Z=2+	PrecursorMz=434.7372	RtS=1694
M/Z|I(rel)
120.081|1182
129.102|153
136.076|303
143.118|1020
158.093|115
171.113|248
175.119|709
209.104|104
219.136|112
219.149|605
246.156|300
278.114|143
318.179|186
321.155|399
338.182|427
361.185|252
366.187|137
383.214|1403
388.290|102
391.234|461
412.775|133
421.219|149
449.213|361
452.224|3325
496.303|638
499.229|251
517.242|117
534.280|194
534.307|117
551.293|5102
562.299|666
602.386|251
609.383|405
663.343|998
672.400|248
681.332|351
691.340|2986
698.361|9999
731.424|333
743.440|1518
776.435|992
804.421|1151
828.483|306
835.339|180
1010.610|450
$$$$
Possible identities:
- GLFVNYR, probability 99%
Elemental formula: C41H61N11O10; Monoisotopic mass: 867.4603 Da; Error: -0.5 ppm; Matched intensity: 60%; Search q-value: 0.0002; From protein: YdbS-like PH domain-containing protein (CHLRE_08g358540v5, A0A2K3DG80); Protein's organism: Chlamydomonas reinhardtii; Measured neutral mass: 867.460 Da
Matched peaks:
| m/z | ion |
|---|---|
| 120.081 | F immonium |
| 136.076 | Y immonium |
| 143.118 | a2 |
| 158.093 | y1-NH3 |
| 171.113 | b2 |
| 175.119 | y1 |
| 278.114 | internal NY |
| 318.179 | b3 |
| 321.155 | y2-NH3 |
| 338.182 | y2 |
| 361.185 | internal FVN |
| 452.224 | y3 |
| 551.293 | y4 |
| 681.332 | y5-NH3 |
| 698.361 | y5 |
Apparently also in the isolation window: YRELELIHAR, charge 3, m/z 433.91; its peaks: y2 246.156, y3 383.214, b3 449.213, b4 562.299, y5 609.383, b5 691.340, b6 804.421

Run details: Sample source (organism): Chlamydomonas reinhardtii. Peptides were produced with trypsin as the protease. The measurements were made on Q Exactive HF.